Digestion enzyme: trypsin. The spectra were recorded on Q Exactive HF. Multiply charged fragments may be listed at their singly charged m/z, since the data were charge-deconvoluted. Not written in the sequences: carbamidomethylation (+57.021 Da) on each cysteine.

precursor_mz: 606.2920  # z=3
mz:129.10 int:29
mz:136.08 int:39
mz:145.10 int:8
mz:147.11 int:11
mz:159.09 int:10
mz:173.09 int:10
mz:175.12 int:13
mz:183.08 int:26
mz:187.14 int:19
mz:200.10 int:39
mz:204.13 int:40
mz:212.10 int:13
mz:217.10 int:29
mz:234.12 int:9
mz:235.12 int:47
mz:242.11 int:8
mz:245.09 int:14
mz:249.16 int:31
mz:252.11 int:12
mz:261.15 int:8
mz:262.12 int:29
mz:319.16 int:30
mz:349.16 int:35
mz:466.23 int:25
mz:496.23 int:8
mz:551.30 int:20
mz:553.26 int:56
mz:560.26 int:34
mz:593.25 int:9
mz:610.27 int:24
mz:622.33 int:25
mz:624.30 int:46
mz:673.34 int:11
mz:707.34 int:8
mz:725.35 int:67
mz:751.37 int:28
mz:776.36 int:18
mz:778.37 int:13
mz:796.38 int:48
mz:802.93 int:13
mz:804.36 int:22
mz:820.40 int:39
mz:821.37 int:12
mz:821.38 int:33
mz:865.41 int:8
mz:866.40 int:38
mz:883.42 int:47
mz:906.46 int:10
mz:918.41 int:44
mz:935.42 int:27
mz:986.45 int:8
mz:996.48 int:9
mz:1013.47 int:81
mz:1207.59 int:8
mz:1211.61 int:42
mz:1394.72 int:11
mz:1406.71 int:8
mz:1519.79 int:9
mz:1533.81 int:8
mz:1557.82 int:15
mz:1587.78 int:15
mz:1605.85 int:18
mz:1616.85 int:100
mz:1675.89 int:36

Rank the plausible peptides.
FNPHNPNLSATASFDGK
P(correct): 99%

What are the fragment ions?
129.10 y1-H2O | 147.11 y1 | 204.13 y2 | 234.12 a2 | 245.09 b2-NH3 | 262.12 b2 | 319.16 y3 | 349.16 NPH internal | 466.23 y4 | 496.23 b4 | 553.26 y5 | 560.26 PHNPN internal | 593.25 b5-NH3 | 610.27 b5 | 624.30 y6 | 673.34 PHNPNL internal | 725.35 y7 | 778.37 y15++ | 796.38 y8 | 821.37 b7 | 865.41 y9-H2O | 883.42 y9 | 1207.59 y12

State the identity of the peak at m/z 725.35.
m/z 725.35 is identified as y7, representing the last 7 residues (TASFDGK), charge 1+.